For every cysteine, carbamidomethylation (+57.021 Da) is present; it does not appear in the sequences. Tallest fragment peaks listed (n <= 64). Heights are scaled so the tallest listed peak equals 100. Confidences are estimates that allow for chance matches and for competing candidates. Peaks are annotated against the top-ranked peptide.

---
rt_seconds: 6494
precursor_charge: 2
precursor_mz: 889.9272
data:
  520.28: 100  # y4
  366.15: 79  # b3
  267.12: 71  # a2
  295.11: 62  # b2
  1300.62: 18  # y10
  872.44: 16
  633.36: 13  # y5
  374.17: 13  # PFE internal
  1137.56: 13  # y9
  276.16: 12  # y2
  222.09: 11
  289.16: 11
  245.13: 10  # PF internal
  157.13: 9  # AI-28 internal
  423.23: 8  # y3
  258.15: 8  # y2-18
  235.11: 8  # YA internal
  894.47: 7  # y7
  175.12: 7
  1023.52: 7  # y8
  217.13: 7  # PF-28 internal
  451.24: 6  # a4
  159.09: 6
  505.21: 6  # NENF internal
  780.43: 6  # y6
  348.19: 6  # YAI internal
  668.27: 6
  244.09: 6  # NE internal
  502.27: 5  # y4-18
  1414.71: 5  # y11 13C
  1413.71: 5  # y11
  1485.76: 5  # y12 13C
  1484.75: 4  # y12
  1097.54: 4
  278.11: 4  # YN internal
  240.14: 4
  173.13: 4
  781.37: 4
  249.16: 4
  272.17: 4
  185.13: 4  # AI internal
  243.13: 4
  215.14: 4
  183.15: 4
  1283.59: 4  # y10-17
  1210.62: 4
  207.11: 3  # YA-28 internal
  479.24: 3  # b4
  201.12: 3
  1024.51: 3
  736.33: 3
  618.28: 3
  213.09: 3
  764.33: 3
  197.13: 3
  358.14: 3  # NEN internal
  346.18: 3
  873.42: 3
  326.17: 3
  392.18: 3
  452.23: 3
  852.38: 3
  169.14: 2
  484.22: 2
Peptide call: MYAIYNENFLPFEK
Match confidence: confident, 99%
Alternatives: none in contention
Mods: none
Theoretical neutral mass: 1777.8385 Da
Matched intensity: 79%
Bond coverage: 11 of 13
Measured neutral mass: 1777.840 Da
Residues the ladder does not order: M1-Y2, E13-K14

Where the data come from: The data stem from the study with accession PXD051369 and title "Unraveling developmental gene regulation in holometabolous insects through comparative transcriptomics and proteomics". Organism of origin: Bombyx mori. Sample details: material: whole animal; time: egg, freshly laid (white); stage: egg. Digestion protease: trypsin. The instrument was Orbitrap Exploris 480, and the fragmentation method was HCD.